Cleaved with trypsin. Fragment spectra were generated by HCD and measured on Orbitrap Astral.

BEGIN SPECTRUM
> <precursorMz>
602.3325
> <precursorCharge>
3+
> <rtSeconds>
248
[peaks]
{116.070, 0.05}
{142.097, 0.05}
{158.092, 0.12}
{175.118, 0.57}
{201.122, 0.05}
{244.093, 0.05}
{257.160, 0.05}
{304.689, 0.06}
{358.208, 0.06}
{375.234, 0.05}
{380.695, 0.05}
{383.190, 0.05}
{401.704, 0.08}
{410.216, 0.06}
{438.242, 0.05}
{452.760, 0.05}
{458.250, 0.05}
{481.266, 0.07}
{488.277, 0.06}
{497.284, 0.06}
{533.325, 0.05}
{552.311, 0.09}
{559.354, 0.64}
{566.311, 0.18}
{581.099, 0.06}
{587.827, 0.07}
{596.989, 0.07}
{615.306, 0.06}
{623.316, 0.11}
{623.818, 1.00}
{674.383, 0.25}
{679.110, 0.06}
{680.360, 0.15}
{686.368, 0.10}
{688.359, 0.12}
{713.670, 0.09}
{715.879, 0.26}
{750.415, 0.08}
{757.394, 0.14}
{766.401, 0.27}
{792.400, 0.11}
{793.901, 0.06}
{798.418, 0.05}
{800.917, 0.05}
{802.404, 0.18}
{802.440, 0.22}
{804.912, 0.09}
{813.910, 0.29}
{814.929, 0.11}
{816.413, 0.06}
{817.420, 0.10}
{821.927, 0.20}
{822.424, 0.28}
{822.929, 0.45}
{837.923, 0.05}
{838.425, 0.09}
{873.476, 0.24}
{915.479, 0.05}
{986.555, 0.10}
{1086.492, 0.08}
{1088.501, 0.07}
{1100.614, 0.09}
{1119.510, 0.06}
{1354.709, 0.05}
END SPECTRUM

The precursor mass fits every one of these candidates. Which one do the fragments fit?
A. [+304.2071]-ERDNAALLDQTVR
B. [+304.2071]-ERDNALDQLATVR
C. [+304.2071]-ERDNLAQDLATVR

Answer C: [+304.2071]-ERDNLAQDLATVR. Matched fragment ions of the b and y series: 8 for A, 12 for B and 14 for C.

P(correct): 99%
Fragment annotation:
  158.092 y1-NH3
  175.118 y1
  201.122 internal-TV
  244.093 internal-QD
  257.160 y2-NH3
  358.208 y3-NH3
  375.234 y3
  401.704 b4-NH3²⁺
  410.216 b4²⁺
  458.250 b5-NH3²⁺
  559.354 y5
  566.311 b7²⁺
  615.306 b8-NH3²⁺
  623.818 b8²⁺
  674.383 y6
  680.360 b9²⁺
  686.368 y12²⁺
  688.359 b3-NH3
  715.879 b10²⁺
  757.394 b11-H2O²⁺
  766.401 b11²⁺
  802.404 b4-NH3
  802.440 y7
  873.476 y8
  915.479 b5-NH3
  986.555 y9
  1354.709 y12-NH3